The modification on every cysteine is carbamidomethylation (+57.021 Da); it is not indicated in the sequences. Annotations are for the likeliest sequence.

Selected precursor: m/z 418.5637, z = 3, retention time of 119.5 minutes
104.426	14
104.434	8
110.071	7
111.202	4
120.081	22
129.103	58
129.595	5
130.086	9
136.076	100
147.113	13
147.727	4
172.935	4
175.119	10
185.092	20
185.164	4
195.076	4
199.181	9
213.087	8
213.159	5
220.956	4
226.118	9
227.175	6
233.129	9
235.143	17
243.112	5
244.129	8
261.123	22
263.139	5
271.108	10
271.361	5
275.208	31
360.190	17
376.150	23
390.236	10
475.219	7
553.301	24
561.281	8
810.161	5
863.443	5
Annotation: 147.113: y1, 275.208: y2, 390.236: y3, 553.301: y4, 213.087: b2, 376.150: b3, 475.219: b4, 129.103: y1-H2O, 130.086: y1-NH3, 129.595: y2-NH3^2+, 195.076: b2-H2O, 185.092: a2, 185.164: int. VL-CO, 199.181: int. LI-CO, 213.159: int. VL, 227.175: int. LI, 233.129: int. PY-CO, 235.143: int. YV-CO, 244.129: int. DK, 261.123: int. PY, 263.139: int. YV, 360.190: int. PYV, 136.076: Y immonium
Rank 1: DPYVLIYDKK (99%)
Chemical formula: C60H92N12O17 | Monoisotopic mass: 1252.6703 Da | Mass error: -0.9 ppm | Explained intensity: 77% | Backbone bonds with an ion: 7 of 9 | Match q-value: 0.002 | Protein's organism: Bordetella bronchiseptica | Cleavage: one end was not made by the enzyme | Stretches of unproven order: D1-P2

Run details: Sampled organism(s): Bordetella bronchiseptica. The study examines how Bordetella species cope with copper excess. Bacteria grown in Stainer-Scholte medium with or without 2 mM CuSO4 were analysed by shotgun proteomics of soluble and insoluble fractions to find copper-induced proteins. Proteolytic enzyme: trypsin. The instrument was Q Exactive.